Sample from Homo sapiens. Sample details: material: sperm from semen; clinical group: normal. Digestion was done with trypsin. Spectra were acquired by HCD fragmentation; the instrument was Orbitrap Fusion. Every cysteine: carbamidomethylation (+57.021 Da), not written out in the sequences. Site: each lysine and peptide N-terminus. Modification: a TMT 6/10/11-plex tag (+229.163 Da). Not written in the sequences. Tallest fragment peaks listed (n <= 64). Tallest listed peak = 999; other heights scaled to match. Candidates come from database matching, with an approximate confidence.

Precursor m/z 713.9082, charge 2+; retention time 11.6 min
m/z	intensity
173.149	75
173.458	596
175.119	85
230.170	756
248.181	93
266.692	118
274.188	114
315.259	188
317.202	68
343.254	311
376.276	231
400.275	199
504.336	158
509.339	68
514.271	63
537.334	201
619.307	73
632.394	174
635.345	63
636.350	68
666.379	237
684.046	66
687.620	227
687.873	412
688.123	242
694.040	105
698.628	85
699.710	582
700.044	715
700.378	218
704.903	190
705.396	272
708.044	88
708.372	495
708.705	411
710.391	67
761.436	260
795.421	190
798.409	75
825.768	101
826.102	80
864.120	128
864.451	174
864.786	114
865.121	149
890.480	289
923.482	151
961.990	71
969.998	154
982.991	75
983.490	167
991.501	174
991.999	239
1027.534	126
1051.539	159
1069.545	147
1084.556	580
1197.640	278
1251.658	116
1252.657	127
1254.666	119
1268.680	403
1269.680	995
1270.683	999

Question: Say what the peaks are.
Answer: 230.170 tag ion | 315.259 a1 | 343.254 b1 | 376.276 y1 | 400.275 b2 | 504.336 y2 | 509.339 a3 | 514.271 y6++ | 537.334 b3 | 632.394 y3 | 666.379 b4 | 704.903 parent-H2O++ | 705.396 parent-NH3++ | 761.436 y4 | 795.421 b5 | 890.480 y5 | 923.482 b6 | 1027.534 y6 | 1051.539 b7 | 1084.556 y7

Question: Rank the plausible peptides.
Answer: LGHEEQQK [high]

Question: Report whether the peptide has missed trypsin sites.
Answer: Missed sites: 0.